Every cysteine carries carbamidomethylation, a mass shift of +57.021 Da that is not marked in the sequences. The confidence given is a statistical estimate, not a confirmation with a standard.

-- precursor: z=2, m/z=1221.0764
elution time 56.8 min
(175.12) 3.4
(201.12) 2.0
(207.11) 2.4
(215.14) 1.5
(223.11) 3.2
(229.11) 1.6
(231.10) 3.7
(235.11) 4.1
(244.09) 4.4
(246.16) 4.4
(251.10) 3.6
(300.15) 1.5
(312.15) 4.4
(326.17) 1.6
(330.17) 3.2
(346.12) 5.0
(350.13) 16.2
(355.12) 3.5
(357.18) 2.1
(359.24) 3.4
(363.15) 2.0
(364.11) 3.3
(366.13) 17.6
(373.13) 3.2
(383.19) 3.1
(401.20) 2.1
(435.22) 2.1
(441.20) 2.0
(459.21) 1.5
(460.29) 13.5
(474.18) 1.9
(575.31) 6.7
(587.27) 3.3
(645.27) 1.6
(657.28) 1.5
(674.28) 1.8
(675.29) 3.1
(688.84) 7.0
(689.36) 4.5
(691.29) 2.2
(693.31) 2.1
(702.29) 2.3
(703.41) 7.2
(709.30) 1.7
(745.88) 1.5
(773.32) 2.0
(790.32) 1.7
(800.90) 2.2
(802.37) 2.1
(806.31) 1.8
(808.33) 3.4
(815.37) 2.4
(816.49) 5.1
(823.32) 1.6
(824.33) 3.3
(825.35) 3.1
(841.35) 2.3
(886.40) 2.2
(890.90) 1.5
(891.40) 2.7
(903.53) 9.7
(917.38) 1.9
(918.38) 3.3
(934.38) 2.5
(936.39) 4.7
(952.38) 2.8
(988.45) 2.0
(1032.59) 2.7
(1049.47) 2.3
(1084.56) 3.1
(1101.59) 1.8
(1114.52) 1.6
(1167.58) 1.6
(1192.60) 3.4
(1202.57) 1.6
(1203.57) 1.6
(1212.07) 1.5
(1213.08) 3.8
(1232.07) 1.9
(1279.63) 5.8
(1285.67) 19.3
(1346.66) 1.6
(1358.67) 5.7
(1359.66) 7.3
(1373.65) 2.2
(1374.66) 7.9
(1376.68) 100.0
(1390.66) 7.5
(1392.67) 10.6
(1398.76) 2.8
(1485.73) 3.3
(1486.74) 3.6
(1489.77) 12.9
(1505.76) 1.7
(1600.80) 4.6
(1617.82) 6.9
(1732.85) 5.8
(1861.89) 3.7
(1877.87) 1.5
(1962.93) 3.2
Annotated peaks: no ion series assigned
Peptide candidates: no confident match
Measured neutral mass: 2440.138 Da

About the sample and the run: The biological material was derived from Homo sapiens. The study asks how PGAM1 activity is upregulated in tumour cells and shows that PKM2 acts as a histidine kinase that phosphorylates PGAM1 at H11, which requires prior Src-mediated Y119 phosphorylation. Sample conditions: strain: A549; material: cells; extract: PGAM1 immunoprecipitate, in-gel digest. The protein sample was treated with trypsin for digestion. Instrument used: Q Exactive HF. Fragmentation used: HCD.